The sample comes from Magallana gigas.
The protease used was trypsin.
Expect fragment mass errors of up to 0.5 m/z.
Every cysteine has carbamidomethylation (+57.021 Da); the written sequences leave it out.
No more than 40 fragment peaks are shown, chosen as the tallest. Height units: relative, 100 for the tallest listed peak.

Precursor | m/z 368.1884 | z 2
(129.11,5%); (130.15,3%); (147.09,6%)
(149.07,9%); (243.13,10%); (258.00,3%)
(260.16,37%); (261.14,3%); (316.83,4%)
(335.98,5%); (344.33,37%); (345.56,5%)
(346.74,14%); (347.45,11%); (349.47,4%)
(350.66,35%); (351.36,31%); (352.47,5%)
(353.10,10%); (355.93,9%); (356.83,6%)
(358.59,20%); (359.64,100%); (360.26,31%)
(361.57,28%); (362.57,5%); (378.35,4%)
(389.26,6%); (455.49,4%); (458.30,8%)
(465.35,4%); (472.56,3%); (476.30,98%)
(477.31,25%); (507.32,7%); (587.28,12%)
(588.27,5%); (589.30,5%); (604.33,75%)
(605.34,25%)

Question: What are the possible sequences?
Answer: AGMESLK, probable, 90%

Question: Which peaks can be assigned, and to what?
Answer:
- 147.09: y1
- 243.13: y2-17 or b3-17
- 260.16: b3 or y2
- 347.45: y3
- 359.64: precursor-18^2
- 389.26: b4
- 476.30: y4
- 477.31: y4 13C

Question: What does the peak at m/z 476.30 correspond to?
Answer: The signal at m/z 476.30 corresponds to y4, namely the last 4 residues (ESLK), charge 1+.